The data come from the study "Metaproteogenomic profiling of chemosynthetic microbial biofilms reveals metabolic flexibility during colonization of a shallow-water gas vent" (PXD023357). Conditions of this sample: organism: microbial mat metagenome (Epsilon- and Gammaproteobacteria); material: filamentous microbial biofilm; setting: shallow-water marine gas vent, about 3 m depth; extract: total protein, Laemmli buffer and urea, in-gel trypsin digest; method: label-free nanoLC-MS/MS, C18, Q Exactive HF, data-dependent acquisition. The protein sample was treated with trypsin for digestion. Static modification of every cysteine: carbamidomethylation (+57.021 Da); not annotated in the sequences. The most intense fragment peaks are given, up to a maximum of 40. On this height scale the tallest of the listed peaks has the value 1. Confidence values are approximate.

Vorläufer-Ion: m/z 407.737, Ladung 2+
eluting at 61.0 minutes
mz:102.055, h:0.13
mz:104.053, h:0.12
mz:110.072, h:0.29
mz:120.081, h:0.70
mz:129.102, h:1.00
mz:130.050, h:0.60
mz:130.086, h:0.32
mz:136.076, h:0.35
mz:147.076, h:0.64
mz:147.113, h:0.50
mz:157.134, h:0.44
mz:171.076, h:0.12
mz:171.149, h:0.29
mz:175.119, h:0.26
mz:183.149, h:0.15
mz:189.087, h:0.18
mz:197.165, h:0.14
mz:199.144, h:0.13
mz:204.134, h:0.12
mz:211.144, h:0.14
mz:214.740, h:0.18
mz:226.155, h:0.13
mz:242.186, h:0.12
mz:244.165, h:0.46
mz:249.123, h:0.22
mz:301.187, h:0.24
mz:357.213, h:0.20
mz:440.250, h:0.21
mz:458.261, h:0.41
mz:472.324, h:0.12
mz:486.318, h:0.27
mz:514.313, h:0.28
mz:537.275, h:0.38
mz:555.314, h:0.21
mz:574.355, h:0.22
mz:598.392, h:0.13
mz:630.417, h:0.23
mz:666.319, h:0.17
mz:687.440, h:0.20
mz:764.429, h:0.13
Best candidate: SEKLPLQ
Confidence in the match: low, 50%
Next best: SEKLPIQ (low, 50%)
Neutral mass: 813.459 Da
Ions assigned under the best match: y1 at 147.076, y3 at 357.213, y5 at 598.392, b4 at 458.261, b5 at 555.314, y1-NH3 at 130.050, b4-H2O at 440.250, a2 at 189.087, immonium E at 102.055